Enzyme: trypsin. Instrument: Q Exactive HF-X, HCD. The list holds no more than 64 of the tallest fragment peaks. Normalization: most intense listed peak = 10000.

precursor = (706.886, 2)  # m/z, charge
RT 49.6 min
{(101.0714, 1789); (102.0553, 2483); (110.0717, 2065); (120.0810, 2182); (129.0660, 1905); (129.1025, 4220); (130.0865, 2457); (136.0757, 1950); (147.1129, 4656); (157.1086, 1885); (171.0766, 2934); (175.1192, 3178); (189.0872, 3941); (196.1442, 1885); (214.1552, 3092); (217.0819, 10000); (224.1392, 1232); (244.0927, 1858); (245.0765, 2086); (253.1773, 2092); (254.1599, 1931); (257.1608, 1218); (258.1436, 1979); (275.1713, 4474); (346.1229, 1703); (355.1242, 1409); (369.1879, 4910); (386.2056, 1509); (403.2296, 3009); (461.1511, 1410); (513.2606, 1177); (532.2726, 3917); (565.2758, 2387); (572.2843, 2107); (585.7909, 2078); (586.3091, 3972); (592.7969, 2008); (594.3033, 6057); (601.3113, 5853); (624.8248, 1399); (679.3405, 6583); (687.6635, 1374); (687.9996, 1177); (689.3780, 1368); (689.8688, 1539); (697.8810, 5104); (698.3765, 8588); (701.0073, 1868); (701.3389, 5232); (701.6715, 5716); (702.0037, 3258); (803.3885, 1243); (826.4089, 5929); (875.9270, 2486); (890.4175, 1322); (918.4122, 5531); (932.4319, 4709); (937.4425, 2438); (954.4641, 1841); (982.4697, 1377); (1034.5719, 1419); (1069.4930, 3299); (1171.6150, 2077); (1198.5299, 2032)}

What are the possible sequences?
QIHDIRDFLQK
Est. probability: 99%

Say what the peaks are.
precursor-NH3 2+ (698.3765) | precursor-H2O 2+ (697.8810) | y1 (147.1129) | y2 (275.1713) | y1-H2O (129.1025) | y9 2+ (586.3091) | a2 (214.1552) | y1-NH3 (130.0865) | immonium F (120.0810) | y9 (1171.6150) | immonium H (110.0717) | y2-NH3 (258.1436) | a1 (101.0714) | y8 (1034.5719) | b10-H2O 2+ (624.8248) | b2-H2O (224.1392) | y2-H2O (257.1608) | b8 2+ (513.2606)
Apparently also in the isolation window: TDEDQFFEQGAK/2 at m/z 707.81, with b2 (217.0819) | b3 (346.1229) | y4 (403.2296) | b4 (461.1511) | y5 (532.2726) | y6 (679.3405) | y7 (826.4089) | y8 (954.4641) | y9 (1069.4930) | y10 (1198.5299)